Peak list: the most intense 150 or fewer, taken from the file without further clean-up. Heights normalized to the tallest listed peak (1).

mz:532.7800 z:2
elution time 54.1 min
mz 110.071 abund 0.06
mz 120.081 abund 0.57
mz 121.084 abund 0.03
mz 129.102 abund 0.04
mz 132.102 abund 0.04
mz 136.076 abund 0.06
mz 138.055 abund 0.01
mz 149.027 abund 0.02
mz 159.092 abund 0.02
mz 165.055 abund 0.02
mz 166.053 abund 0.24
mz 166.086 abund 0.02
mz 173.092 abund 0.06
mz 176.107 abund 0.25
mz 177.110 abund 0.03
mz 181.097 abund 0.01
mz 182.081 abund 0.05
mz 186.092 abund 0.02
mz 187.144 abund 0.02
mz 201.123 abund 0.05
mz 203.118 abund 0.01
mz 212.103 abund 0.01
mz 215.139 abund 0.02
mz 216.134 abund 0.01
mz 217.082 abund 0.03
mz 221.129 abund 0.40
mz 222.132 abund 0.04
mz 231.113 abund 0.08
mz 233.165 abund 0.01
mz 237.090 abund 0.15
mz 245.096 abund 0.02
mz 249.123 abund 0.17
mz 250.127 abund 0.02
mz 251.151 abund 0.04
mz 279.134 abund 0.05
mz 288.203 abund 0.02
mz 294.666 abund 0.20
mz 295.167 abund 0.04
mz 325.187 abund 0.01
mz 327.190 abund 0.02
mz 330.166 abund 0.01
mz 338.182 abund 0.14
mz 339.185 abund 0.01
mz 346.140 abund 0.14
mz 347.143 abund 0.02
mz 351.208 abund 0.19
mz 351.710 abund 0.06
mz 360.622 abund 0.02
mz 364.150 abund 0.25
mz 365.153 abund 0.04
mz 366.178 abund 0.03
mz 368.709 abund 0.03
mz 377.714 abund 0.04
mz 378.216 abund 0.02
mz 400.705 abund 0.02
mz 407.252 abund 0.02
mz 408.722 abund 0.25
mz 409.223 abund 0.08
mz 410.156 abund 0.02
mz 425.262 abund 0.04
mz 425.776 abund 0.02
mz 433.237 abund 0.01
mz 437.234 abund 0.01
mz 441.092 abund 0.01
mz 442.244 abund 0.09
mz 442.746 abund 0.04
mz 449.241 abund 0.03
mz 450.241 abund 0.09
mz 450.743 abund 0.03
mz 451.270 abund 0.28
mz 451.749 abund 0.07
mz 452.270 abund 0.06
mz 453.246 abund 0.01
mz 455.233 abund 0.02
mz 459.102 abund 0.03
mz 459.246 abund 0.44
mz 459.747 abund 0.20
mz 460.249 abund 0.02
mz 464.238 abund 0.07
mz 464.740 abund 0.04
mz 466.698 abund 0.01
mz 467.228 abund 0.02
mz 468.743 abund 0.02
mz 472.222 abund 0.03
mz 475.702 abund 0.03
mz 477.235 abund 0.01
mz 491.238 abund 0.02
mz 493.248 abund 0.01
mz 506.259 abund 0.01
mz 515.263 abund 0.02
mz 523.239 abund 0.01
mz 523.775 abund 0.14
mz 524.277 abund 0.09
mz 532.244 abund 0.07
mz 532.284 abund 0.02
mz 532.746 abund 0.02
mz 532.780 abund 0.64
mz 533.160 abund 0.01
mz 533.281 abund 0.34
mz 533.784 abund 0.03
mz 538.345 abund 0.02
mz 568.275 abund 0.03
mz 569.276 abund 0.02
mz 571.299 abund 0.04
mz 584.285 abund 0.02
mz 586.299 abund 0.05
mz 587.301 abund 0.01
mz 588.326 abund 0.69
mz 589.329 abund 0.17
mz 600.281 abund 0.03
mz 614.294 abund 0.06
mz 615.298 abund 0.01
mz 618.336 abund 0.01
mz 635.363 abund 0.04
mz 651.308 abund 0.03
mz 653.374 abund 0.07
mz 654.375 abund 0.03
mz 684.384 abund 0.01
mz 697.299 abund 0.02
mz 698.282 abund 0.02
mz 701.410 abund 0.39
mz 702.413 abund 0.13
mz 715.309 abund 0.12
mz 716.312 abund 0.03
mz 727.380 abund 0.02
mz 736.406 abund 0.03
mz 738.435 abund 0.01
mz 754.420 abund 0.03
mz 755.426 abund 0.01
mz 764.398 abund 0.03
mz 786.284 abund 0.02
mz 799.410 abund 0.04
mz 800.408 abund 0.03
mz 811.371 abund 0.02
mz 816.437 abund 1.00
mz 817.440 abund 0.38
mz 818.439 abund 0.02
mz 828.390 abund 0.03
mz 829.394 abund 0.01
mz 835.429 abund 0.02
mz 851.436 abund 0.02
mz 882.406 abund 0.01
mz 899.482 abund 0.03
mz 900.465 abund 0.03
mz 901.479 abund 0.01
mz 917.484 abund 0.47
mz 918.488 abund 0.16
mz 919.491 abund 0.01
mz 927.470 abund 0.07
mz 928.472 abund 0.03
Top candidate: FTDLHLRY 99%
Mods: none | Molecular formula: C50H73N13O13 | Mass error: +0.3 ppm | Intensity explained: 77% | Taxon: Homo sapiens | Precursor neutral mass: 1063.545 Da | Residues the ladder does not order: none
Fragment assignments: y6 = 816.437, y4 = 588.326, p 2+ = 532.780, imm(F) = 120.081, y7 = 917.484, y7 2+ = 459.246, a2 = 221.129, y5 = 701.410, y6 13C = 817.440, p 2+ 13C = 533.281, y3 = 451.270, b3 = 364.150, y6 2+ = 408.722, y4 2+ = 294.666, y7 2+ 13C = 459.747, y5 2+ = 351.208, y4 13C = 589.329, b2 = 249.123, y7 13C = 918.488, b3-H2O = 346.140, y2 = 338.182, p-H2O 2+ = 523.775, y5 13C = 702.413, y7-H2O 2+ = 450.241, b7 2+ = 442.244, p-H2O 2+ 13C = 524.277, y6 2+ 13C = 409.223, b2-H2O = 231.113, y5 2+ 13C = 351.710, b5 = 614.294, imm(Y) = 136.076, imm(H) = 110.071, y3 13C = 452.270, a5 = 586.299, y1 = 182.081, y6-NH3 = 799.410, y4 2+ 13C = 295.167, b7 2+ 13C = 442.746, int. LH = 251.151, b3 13C = 365.153, y4-NH3 = 571.299, a2 13C = 222.132, int. TD = 217.082, y7-H2O = 899.482, a4 = 449.241, y7-H2O 2+ 13C = 450.743, imm(F) 13C = 121.084, int. DLH = 366.178, y6-NH3 13C = 800.408, y7-NH3 = 900.465, p 2+ 13C2 = 533.784, b3-H2O 13C = 347.143, int. TDLH = 467.228, b2 13C = 250.127, b6 = 727.380, y6 13C2 = 818.439, int. HLR = 407.252, y7 2+ 13C2 = 460.249, int. TDL = 330.166, y2 13C = 339.185, b4 = 477.235, a5 13C = 587.301, y7 13C2 = 919.491, b5 13C = 615.298, y5-NH3 = 684.384, b7-H2O 2+ = 433.237

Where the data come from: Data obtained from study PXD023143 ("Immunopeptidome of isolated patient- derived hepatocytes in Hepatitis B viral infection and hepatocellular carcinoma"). Organism: Homo sapiens. Sample details: extract: HLA-I bound peptides (immunoprecipitation). The peptides were not produced by a protease digestion step. The instrument was Orbitrap Fusion Lumos, and the fragmentation method was HCD.